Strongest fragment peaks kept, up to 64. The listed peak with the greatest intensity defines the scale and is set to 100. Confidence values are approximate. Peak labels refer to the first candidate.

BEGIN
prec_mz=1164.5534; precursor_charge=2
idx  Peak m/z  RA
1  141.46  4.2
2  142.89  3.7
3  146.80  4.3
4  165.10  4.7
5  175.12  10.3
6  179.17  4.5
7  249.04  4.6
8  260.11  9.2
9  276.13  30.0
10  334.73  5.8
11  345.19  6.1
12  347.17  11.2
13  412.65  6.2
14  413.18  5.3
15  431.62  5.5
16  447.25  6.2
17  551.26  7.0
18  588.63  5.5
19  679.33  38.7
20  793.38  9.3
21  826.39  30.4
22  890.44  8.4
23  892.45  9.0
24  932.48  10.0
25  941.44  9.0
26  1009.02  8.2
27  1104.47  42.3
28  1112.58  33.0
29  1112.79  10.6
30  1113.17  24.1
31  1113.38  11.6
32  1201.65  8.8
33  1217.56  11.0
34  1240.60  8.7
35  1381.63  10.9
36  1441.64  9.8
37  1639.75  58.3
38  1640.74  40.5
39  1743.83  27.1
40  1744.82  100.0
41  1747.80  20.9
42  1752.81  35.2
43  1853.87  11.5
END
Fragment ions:
  175.12 y1
  679.33 y5
  826.39 y6
  1104.47 y8
  1217.56 y9
  1639.75 y13
  1752.81 y14
  1853.87 y15
  276.13 b2
  347.17 b3
Best hit: FQAQTLGTTYIYDFPEMFR - secure, 99%
Theoretical neutral mass: 2327.0933 Da; Precursor error: -0.4 ppm; Matched intensity: 39%; Observed mass: 2327.092 Da; Residues the ladder does not order: F1-Q2, G7-Y10, Y12-D13, P15-F18

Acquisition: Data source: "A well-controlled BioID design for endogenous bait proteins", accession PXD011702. The sample material stems from Homo sapiens. Sample details: strain: HCT116; material: cells; treatment: doxorubicin and biotin; dose: doxorubicin 1 µM; biotin 50 µM; time: 24 h; medium: McCoy's 5A with dialyzed FBS; extract: streptavidin enrichment of biotinylated proteins. Proteolytic enzyme: trypsin. The instrument in this experiment was Q Exactive. These are deconvoluted peaks, so an ion of higher charge, the precursor included, can appear at its 1+ m/z.